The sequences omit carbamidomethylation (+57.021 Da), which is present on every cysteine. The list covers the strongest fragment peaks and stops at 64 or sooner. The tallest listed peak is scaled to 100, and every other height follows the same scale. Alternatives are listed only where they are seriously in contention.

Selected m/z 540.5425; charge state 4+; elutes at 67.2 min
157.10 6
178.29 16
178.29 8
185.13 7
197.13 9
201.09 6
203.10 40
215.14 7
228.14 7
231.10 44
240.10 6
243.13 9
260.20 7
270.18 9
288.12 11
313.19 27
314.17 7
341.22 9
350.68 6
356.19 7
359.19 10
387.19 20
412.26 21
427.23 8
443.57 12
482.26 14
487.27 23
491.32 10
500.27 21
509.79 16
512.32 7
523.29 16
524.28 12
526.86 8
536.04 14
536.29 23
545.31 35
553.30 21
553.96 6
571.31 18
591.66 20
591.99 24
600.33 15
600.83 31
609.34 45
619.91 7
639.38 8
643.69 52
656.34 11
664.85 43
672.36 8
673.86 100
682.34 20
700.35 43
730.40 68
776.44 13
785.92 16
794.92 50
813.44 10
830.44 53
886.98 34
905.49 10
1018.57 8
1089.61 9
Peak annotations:
y2: 260.20
y5: 639.38
y6: 776.44
y7: 905.49
y8: 1018.57
y8++: 509.79
y9: 1089.61
y9++: 545.31
y10++: 609.34
y11++: 673.86
y12++: 730.40
y12+++: 487.27
y13++: 794.92
y14++: 830.44
y14+++: 553.96
y15++: 886.98
y15+++: 591.66
y17+++: 643.69
b2: 231.10
b3: 288.12
b4: 387.19
b5: 500.27
b6: 571.31
b7: 700.35
b8: 813.44
y10-H2O++: 600.33
y10-NH3++: 600.83
y11-H2O++: 664.85
y13-H2O++: 785.92
b5-H2O: 482.26
b6-H2O: 553.30
b7-H2O: 682.34
a2: 203.10
a4: 359.19
a7: 672.36
prec-H2O++++: 536.04
prec-NH3++++: 536.29
internal GV: 157.10
internal LA: 185.13
internal AE: 201.09
internal EI-CO: 215.14
internal EI: 243.13
internal GVL: 270.18
internal QAL: 313.19
internal LAE: 314.17
internal GVLA: 341.22
y15+++ iso1: 591.99
Possible peptides:
  TEGVLAEIEQALEHHELIK (almost certain)
Formula: C95H155N25O32
Theoretical neutral mass: 2158.1270 Da
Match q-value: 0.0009
Organism: Escherichia coli
Termini: one end was not made by the enzyme
Order not shown by the fragments: T1-E2, H15-L17, I18-K19

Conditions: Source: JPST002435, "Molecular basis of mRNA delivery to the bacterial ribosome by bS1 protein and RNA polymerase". Species of origin: Escherichia coli. Sample details: fraction: peptide SEC fraction 5. The sample was digested using trypsin. Fragmentation was carried out by HCD, with Orbitrap Fusion Lumos as the instrument.